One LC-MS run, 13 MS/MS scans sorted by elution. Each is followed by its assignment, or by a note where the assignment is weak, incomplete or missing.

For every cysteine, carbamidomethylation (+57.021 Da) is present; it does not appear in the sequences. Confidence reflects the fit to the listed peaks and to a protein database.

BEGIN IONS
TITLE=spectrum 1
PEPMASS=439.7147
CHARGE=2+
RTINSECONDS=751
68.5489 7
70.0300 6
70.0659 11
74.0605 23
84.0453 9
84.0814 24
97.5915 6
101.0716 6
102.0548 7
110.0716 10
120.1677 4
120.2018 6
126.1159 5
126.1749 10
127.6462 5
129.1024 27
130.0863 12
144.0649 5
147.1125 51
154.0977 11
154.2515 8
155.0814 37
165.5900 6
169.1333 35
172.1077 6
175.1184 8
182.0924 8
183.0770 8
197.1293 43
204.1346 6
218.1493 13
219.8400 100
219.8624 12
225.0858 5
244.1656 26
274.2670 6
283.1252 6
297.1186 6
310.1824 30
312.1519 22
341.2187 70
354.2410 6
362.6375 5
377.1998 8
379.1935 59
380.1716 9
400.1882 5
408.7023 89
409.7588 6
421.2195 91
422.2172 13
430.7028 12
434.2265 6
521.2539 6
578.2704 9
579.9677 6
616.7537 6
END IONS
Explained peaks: 74.0605 imm(T), 84.0453 imm(E-H2O), 84.0814 imm(K-NH3), 101.0716 a1, 102.0548 imm(E), 129.1024 y1-H2O, 130.0863 y1-NH3, 147.1125 y1, 172.1077 a2, 182.0924 b2-H2O, 183.0770 b2-NH3, 218.1493 y2, 430.7028 p-H2O++, 434.2265 y4, 521.2539 y5, 578.2704 y6
Peptide call: QATGSSEAK, 0.85
Modifications: none
Formula: C34H59N11O16
Backbone bonds with an ion: 5 of 8
Observed mass: 877.415 Da

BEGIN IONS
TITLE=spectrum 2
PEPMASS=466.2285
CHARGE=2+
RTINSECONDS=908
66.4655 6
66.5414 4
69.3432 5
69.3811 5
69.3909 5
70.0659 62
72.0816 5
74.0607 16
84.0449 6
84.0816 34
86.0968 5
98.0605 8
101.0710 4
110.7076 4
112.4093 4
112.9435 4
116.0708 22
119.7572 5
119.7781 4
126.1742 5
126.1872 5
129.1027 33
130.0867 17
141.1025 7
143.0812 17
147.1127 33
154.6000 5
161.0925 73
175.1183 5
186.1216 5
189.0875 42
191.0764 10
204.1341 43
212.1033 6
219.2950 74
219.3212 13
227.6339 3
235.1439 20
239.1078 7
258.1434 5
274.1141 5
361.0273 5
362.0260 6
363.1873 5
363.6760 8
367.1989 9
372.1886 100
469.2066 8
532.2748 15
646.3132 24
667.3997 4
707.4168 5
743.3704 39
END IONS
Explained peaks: 70.0659 imm(P), 74.0607 a1, 84.0449 imm(E-H2O), 84.0816 imm(K-NH3), 101.0710 imm(Q), 129.1027 y1-H2O, 130.0867 y1-NH3, 147.1127 y1, 161.0925 a2, 189.0875 b2, 212.1033 int. PN, 258.1434 a3, 363.1873 y6-H2O++, 363.6760 y6-NH3++, 372.1886 y6++, 469.2066 int. PNEQ, 532.2748 y4, 646.3132 y5, 743.3704 y6
Peptide call: TSPNEQQK, 0.70
Observed mass: 930.442 Da

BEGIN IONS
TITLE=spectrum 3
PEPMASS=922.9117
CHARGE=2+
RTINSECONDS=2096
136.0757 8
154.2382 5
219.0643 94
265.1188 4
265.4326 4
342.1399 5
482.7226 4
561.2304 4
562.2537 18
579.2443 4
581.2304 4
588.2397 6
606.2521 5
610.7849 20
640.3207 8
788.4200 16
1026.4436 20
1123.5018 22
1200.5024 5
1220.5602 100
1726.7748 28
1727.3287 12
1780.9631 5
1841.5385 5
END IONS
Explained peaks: nothing assigned
Peptide call: unassigned
Observed mass: 1843.809 Da

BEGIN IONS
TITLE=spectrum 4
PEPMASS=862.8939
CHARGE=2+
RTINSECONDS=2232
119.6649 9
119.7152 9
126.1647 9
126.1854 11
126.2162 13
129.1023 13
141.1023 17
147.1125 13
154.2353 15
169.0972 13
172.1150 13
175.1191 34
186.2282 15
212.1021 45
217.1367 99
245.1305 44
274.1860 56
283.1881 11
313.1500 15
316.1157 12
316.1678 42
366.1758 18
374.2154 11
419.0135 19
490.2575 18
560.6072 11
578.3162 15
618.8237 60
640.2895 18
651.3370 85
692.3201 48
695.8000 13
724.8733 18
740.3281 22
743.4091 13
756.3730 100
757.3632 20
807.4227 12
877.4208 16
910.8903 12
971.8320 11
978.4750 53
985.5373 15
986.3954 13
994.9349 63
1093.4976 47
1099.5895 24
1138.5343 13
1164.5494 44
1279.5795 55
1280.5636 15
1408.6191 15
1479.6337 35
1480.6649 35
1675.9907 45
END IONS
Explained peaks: nothing assigned
Peptide call: no peptide assigned
Observed mass: 1723.773 Da

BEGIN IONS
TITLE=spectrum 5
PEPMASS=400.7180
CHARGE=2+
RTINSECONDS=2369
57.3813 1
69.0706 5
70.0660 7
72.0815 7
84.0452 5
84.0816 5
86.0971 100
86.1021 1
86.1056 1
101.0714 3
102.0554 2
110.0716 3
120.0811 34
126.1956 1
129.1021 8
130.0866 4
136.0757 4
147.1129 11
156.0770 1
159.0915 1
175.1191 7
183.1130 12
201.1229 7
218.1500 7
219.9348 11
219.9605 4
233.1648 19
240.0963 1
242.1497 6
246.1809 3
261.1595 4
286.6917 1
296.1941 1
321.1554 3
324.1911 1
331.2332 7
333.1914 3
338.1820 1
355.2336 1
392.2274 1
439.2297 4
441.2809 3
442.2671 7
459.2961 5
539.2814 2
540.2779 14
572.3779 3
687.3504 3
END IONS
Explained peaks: 70.0660 imm(P), 84.0452 imm(Q-NH3), 84.0816 imm(K-NH3), 86.0971 imm(L/I), 101.0714 imm(Q), 129.1021 y1-H2O, 130.0866 y1-NH3, 147.1129 y1, 183.1130 b2-H2O, 201.1229 b2, 261.1595 y2, 540.2779 b5, 687.3504 y6
Peptide call: LSPQNNK, 0.40
Observed mass: 799.421 Da

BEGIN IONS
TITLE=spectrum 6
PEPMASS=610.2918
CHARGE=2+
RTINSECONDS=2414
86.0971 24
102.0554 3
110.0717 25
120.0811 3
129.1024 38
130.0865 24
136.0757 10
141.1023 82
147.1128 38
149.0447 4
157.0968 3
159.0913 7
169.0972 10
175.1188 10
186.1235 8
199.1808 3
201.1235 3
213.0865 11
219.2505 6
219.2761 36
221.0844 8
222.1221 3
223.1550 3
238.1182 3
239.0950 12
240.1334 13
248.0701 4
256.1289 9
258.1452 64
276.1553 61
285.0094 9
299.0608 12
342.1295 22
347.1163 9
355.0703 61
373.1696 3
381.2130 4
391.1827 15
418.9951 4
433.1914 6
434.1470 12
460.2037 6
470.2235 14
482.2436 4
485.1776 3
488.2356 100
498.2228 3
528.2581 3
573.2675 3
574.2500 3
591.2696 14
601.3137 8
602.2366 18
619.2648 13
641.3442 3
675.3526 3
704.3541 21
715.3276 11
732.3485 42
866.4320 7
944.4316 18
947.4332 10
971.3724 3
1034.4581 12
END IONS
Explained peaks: nothing assigned
Peptide call: no confident match
Observed mass: 1218.569 Da

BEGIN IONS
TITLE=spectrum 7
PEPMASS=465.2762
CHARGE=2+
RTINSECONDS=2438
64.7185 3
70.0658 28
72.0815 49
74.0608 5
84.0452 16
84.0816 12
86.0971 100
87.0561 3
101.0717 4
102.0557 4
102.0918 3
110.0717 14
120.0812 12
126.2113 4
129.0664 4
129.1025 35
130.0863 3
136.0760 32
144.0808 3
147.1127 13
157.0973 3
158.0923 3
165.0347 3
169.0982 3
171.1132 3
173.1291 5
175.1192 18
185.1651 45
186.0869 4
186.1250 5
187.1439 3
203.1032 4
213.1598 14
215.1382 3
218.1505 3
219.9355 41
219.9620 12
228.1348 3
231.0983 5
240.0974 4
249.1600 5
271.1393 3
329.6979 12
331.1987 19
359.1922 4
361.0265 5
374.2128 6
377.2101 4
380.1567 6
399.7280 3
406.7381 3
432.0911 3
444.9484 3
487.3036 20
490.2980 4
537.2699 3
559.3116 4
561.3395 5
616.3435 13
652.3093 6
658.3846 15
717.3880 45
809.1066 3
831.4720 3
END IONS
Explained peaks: 72.0815 imm(V), 74.0608 imm(T), 84.0452 imm(E-H2O), 86.0971 imm(L/I), 101.0717 imm(Q), 102.0557 imm(E), 158.0923 y1-NH3, 175.1192 y1, 185.1651 a2, 187.1439 int. LT-CO, 203.1032 int. TE-CO, 213.1598 b2, 215.1382 int. LT, 231.0983 int. TE, 359.1922 y6++, 374.2128 y3, 406.7381 y7-H2O++, 487.3036 y4, 616.3435 y5, 717.3880 y6
Peptide call: VLTELAQR, 0.70
Observed mass: 928.538 Da

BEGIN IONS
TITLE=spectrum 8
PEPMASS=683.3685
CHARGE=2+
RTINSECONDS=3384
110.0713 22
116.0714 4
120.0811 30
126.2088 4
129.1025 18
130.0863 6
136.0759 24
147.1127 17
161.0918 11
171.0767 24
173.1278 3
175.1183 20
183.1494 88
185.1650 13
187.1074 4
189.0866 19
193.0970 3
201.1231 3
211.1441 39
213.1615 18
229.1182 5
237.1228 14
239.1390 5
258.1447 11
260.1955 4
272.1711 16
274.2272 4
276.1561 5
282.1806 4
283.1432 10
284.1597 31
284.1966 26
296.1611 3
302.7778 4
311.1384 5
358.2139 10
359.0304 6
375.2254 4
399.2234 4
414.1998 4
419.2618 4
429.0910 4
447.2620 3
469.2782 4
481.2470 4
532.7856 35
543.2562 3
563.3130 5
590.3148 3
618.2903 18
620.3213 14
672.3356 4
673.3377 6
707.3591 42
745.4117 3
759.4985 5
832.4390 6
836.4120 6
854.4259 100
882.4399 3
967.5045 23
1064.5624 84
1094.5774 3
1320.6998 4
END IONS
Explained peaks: nothing assigned
Peptide call: unidentified
Observed mass: 1364.722 Da

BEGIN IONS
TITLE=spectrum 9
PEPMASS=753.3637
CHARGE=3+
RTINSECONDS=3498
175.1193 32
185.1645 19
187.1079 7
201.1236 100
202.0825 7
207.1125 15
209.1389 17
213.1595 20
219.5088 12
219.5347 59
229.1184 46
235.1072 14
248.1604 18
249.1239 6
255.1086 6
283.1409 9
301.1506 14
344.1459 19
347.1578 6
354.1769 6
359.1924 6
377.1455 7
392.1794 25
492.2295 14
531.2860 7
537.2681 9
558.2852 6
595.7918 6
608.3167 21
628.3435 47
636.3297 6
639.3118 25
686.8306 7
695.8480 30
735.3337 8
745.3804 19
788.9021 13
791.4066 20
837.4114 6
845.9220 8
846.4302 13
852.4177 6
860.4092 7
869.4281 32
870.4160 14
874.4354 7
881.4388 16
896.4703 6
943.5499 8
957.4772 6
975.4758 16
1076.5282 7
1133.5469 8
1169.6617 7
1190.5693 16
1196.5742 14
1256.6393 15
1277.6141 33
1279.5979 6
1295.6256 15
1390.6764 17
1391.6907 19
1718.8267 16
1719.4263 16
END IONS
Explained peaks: nothing assigned
Peptide call: not identified
Observed mass: 2257.069 Da

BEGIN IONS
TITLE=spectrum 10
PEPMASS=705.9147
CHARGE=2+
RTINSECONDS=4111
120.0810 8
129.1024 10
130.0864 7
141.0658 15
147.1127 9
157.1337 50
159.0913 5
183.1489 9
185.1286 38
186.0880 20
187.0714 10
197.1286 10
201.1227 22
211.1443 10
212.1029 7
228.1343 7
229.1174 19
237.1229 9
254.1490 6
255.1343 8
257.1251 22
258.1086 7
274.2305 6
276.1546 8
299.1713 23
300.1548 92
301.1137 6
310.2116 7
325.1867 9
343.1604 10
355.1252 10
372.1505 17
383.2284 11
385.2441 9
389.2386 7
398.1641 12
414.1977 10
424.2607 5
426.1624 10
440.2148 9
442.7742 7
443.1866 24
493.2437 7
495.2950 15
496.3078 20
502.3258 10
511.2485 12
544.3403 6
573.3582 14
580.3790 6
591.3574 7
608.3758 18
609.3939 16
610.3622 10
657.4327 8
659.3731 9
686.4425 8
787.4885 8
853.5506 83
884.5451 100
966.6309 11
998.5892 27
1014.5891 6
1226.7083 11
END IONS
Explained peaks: nothing assigned
Peptide call: none found
Observed mass: 1409.815 Da

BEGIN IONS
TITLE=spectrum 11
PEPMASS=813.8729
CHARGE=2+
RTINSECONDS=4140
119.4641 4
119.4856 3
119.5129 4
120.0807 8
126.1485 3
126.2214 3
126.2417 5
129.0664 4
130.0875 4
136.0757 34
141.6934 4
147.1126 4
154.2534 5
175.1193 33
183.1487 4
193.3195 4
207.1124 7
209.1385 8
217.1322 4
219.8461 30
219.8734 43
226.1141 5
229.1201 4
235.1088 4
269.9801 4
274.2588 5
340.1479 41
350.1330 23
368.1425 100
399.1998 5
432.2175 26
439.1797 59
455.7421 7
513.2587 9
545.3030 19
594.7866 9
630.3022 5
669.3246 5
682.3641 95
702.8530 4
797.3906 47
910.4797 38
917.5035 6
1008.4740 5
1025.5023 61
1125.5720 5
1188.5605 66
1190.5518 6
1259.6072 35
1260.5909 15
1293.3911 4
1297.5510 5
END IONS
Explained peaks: nothing assigned
Peptide call: not identified
Observed mass: 1625.731 Da

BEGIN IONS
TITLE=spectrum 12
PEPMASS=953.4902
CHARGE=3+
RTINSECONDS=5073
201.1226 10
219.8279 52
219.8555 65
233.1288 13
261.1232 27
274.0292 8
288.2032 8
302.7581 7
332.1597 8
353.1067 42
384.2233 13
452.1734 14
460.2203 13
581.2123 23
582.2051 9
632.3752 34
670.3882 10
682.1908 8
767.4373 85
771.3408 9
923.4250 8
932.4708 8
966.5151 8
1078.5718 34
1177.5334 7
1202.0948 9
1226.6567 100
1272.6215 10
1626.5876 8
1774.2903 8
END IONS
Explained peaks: nothing assigned
Peptide call: unidentified
Observed mass: 2857.449 Da

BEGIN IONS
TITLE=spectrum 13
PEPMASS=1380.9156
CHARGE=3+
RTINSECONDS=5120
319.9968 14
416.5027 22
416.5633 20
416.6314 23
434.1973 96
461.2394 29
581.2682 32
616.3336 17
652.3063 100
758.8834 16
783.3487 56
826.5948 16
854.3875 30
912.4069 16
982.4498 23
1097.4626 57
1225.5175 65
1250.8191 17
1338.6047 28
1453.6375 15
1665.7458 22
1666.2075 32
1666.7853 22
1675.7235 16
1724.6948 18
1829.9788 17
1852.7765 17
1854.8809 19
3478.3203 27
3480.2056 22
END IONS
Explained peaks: nothing assigned
Peptide call: no confident match
Observed mass: 4139.725 Da

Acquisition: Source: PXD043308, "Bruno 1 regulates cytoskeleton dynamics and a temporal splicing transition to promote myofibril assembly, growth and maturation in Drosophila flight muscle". Origin (species): Drosophila melanogaster. Enzyme used for proteolysis: trypsin. Fragment spectra were generated by HCD and measured on Q Exactive HF.